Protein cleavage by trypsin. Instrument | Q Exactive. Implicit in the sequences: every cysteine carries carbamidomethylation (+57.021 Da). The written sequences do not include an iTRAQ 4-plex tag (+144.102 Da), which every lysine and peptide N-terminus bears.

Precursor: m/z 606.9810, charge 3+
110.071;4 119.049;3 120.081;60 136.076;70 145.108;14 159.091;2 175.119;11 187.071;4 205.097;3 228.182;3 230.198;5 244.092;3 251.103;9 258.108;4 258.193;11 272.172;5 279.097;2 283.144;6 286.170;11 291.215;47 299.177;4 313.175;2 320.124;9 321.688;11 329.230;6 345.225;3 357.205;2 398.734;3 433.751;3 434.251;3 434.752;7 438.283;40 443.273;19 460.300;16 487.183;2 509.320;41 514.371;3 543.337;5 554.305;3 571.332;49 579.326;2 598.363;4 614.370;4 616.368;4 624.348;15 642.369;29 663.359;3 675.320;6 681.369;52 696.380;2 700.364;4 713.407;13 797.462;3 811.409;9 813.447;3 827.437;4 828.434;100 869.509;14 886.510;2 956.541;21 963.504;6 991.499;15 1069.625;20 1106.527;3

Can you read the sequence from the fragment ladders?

The 3+ precursor at m/z 606.9810 corresponds to a neutral mass of 1817.921 Da.

Take water plus a proton (19.018) as the start and read the y series from the C-terminus:
y1 291.215: +272.197 = K(+144.10)
y2 438.283: +147.068 = F
y3 509.320: +71.037 = A
y4 624.348: +115.028 = D
y5 681.369: +57.021 = G
y 1106.527: +425.158 = a gap, not read here
From the last y ion to the intact peptide (MH+): 712.40 = a gap, not read here

b series read N-terminus first; origin at a proton (1.007):
b1 258.193: +257.186 = L/I with the terminal +144.10
b2 329.230: +71.037 = A
b3 443.273: +114.043 = N
b4 571.332: +128.059 = Q
b5 642.369: +71.037 = A
b6 713.407: +71.038 = A
b7 828.434: +115.027 = D
b8 991.499: +163.065 = Y

Joining the ladders at b 991.499 and y 681.369: 147.07 = F

It matches LANQAADYFGDAFK, which is 1817.919 Da by calculation. Caveat: nothing in these steps tells L from I.

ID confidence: confident, 99%
Ion assignments: 120.081 (Imm-F), 136.076 (Imm-Y), 145.108 (whole tag), 187.071 (int AD), 205.097 (int FG), 230.198 (a1), 244.092 (int GDA), 251.103 (int DY-CO), 258.108 (int AAD), 258.193 (b1), 279.097 (int DY), 291.215 (y1), 320.124 (int FGD), 329.230 (b2), 438.283 (y2), 443.273 (b3), 509.320 (y3), 543.337 (a4), 554.305 (b4-NH3), 571.332 (b4), 614.370 (a5), 624.348 (y4), 642.369 (b5), 663.359 (y5-H2O), 681.369 (y5), 696.380 (b6-NH3), 713.407 (b6), 811.409 (b7-NH3), 828.434 (b7), 963.504 (a8), 991.499 (b8), 1106.527 (y8)